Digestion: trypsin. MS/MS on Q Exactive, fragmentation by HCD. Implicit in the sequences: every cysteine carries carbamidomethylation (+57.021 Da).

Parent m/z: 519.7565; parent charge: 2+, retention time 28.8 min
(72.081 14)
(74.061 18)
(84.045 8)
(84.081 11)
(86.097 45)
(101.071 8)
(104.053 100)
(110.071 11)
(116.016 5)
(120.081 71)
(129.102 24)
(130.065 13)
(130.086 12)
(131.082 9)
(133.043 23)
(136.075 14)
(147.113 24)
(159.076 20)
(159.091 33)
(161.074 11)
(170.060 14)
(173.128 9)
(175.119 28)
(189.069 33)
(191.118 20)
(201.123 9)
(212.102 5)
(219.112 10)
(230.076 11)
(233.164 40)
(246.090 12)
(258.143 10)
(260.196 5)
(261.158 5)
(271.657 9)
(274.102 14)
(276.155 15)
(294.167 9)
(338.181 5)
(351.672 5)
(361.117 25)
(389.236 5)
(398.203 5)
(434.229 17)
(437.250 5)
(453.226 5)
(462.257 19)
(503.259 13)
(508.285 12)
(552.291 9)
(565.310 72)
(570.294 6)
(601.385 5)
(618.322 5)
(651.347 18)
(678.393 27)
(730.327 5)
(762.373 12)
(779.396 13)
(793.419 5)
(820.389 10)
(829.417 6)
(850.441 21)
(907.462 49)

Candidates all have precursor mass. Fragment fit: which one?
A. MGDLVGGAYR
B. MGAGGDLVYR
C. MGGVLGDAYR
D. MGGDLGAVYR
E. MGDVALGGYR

D, MGGDLGAVYR. Matched b and y fragment ions: 5 for A, 7 for B, 7 for C, 12 for D and 6 for E.

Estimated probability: 0.99
Peak assignments: 72.081 imm(V) | 86.097 imm(L/I) | 104.053 imm(M) | 136.075 imm(Y) | 161.074 a2 | 175.119 y1 | 189.069 b2 | 230.076 GGD internal | 246.090 b3 | 338.181 y2 | 361.117 b4 | 437.250 y3 | 508.285 y4 | 565.310 y5 | 678.393 y6 | 793.419 y7 | 850.441 y8 | 907.462 y9